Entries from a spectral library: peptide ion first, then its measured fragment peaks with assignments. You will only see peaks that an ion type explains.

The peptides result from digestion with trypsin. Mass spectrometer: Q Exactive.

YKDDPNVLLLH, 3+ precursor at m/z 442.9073
156.077	100	y1
185.165	21	internal VL-CO
199.182	5	internal LL-CO
212.103	5	internal PN
213.160	5	internal VL
227.175	8	internal LL
251.152	4	y2-H2O
269.161	27	y2
292.167	6	b2
382.246	22	y3
495.330	19	y4
522.221	19	b4
733.313	18	b6
Confidence in the match: 0.99

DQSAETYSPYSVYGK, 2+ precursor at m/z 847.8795
204.134	50	y2
216.098	12	a2
226.082	15	b2-H2O
227.066	43	b2-NH3
244.093	100	b2
251.103	15	internal YS
313.114	63	b3-H2O
330.144	13	internal YSP-H2O
331.124	20	b3
348.154	15	internal YSP
367.198	60	y3
384.149	20	b4-H2O
466.266	19	y4
553.298	21	y5
813.413	75	y7
900.453	46	y8
1063.510	20	y9
1064.505	20	y9 isotope
1164.563	24	y10
Confidence in the match: 0.99

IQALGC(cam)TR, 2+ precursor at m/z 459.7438
74.061	3	imm T
84.045	3	imm Q-NH3
86.097	100	imm L/I
101.072	2	imm Q
175.119	6	y1
185.130	2	internal AL
225.122	7	b2-NH3
242.149	18	b2
313.186	7	b3
436.193	2	y3
466.271	2	b5-NH3
493.219	15	y4
606.300	12	y5
677.339	43	y6
788.364	3	y7-NH3
805.394	3	y7
Confidence in the match: 0.99

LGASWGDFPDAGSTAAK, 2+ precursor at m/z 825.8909
159.092	40	imm W
171.113	40	b2
216.099	8	internal GAS
218.151	10	y2
242.151	6	b3
246.125	11	internal SW-CO
256.109	6	internal SW-H2O
274.120	10	internal SW
289.188	8	y3
301.189	5	a4
311.173	20	b4-H2O
329.183	9	b4
359.134	18	internal WGD
390.238	11	y4
477.264	6	y5
534.287	18	y6
605.326	30	y7
817.407	100	y9
964.475	32	y10
1079.500	24	y11
1136.529	77	y12
1322.610	19	y13
Confidence in the match: 0.99